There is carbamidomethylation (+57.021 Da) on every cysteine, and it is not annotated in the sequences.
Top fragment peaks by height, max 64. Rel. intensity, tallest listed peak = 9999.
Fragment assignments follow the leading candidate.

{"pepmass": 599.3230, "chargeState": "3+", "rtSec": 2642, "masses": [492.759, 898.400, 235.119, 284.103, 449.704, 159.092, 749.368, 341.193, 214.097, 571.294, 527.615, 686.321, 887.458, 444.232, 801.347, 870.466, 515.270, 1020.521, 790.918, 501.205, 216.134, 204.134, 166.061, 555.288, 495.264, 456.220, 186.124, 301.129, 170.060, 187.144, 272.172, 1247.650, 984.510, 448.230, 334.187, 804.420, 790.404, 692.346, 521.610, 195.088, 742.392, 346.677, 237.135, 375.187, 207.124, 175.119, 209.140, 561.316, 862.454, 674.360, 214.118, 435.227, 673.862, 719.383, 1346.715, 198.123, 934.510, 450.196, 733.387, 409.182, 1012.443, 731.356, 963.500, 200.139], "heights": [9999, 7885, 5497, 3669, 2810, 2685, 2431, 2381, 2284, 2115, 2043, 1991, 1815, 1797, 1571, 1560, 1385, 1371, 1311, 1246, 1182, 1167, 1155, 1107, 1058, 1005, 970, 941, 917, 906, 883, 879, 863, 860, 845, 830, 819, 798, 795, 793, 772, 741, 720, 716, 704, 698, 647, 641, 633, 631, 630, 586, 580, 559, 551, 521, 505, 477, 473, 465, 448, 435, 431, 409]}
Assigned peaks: {"204.134": "y2", "341.193": "y3", "456.220": "y4", "555.288": "y5", "692.346": "y6", "346.677": "y6(2+)", "749.368": "y7", "375.187": "y7(2+)", "862.454": "y8", "963.500": "y9", "1020.521": "y10", "1247.650": "y12", "1346.715": "y13", "673.862": "y13(2+)", "742.392": "y14(2+)", "495.264": "y14(3+)", "790.918": "y15(2+)", "527.615": "y15(3+)", "216.134": "b2", "934.510": "b9", "186.124": "y2-18", "731.356": "y7-18", "733.387": "y14-18(2+)", "198.123": "b2-18", "719.383": "b14-18(2+)", "334.187": "internal-PHV", "409.182": "internal-GHVD", "448.230": "internal-PHVN", "561.316": "internal-PHVNI", "674.360": "y13(2+) iso1"}
Best hit: SKPHVNIGTIGHVDHGK, probability 0.99
Molecular formula: C78H126N26O23
Calculated monoisotopic mass: 1794.9489 Da
Intensity explained: 31%
Bond coverage: 13 of 16
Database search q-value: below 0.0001
Protein match: Elongation factor Tu (tuf1, Q5LMR5)
Position in protein: 9-25
Species: Ruegeria pomeroyi
Stretches of unproven order: S1-K2, N6-I7, G16-K17
Apparently also in the isolation window: WNPDDGQNPR, 2+, precursor 599.76. Ions: y1 175.119, y2 272.172, b2 301.129, y5 571.294, y6 686.321, y7 801.347, y8 898.400, y9 1012.443

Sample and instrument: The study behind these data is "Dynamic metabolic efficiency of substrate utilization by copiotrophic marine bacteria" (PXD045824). The study's record names Alteromonas macleodii and Ruegeria pomeroyi DSS-3. Recorded for this sample: strain: DSS-3; material: cells; medium: glucose + acetate. Proteolysis was carried out with trypsin. Acquisition instrument: Orbitrap Fusion.